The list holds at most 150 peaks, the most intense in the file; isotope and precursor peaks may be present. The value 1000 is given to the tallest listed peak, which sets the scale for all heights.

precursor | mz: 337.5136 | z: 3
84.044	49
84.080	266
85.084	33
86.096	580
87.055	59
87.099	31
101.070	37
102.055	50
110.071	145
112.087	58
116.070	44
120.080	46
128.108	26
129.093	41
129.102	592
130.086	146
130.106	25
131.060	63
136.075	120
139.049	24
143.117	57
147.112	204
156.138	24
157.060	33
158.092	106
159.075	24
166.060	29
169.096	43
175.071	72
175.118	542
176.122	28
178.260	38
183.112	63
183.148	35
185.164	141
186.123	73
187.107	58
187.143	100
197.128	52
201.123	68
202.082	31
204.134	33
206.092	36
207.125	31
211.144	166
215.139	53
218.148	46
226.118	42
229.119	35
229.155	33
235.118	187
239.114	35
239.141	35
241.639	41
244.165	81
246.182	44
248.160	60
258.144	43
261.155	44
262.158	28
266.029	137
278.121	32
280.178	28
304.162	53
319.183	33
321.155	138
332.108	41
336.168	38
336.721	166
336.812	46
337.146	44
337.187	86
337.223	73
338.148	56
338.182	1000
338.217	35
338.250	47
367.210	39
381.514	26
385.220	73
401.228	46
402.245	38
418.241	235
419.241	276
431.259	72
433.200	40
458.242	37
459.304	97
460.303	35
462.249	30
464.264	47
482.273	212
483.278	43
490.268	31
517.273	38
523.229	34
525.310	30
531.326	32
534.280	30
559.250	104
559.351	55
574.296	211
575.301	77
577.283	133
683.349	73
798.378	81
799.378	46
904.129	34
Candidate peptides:
1. VLDSNPHTK (99%)
Molecular formula: C43H71N13O15
Calculated mass: 1009.5193 Da
Error: -0.3 ppm
Share of listed intensity explained: 31%
Backbone bonds with an ion: 6 of 8
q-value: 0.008
Measured neutral mass: 1009.519 Da
Order not fixed by the main ion series: V1-L2, S4-N5
What each peak is: imm(K-NH3) 84.080, imm(K-NH3) M+1 85.084, imm(L/I) 86.096, imm(N) 87.055, imm(L/I) M+1 87.099, imm(H) 110.071, y2-NH3²⁺ 116.070, y1-H2O 129.102, y1-NH3 130.086, y1-H2O M+1 130.106, y1 147.112, a2 185.164, y4²⁺ 241.639, y2 248.160, int PHT 336.168, y3-H2O 367.210, y3 385.220, y4-H2O 464.264, y4 482.273, y4 M+1 483.278, y6 683.349, y7 798.378, y7 M+1 799.378

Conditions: Conditions of this sample: organism: Saccharomyces cerevisiae. The enzyme used for digestion was trypsin. MS2 fragmentation method: HCD.